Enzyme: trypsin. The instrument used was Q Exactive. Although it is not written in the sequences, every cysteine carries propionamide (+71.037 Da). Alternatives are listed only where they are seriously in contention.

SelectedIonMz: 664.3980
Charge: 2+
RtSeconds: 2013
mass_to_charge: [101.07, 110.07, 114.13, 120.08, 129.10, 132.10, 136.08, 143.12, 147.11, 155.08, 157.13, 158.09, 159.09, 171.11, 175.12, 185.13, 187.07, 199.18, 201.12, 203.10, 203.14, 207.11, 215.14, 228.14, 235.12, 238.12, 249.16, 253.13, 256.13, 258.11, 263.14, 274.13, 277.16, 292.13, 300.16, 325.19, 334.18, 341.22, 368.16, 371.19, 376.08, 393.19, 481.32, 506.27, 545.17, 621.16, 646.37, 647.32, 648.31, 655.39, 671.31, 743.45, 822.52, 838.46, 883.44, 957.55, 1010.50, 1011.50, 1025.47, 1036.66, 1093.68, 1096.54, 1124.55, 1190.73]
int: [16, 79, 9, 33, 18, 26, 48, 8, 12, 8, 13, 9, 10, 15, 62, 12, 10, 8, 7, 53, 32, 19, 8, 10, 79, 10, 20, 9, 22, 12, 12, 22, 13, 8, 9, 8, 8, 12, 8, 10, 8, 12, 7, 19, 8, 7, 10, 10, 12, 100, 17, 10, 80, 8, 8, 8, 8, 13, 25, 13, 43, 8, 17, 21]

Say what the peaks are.
655.39 (precursor-H2O^2+), 822.52 (y(8)), 235.12 (b(2)), 110.07 (immonium H), 175.12 (y(1)), 1093.68 (y(11)), 274.13 (b(3)-H2O), 256.13 (int(PGT)), 1190.73 (y(12)), 506.27 (b(5)), 1036.66 (y(10)), 393.19 (b(4)), 228.14 (int(AGV)), 238.12 (int(PGT-H2O)), 158.09 (y(1)-NH3), 215.14 (int(TL)), 155.08 (int(PG)), 325.19 (int(PAGV)), 481.32 (y(4)-NH3)

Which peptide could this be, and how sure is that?
HPGTLPAGVPLLR
Chance of being right: 0.99

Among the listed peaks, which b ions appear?
b2, b4 and b5.

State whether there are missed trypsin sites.
There are none.

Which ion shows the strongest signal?
Assignment for m/z 655.39: precursor-H2O^2+, i.e. the whole peptide after loss of water.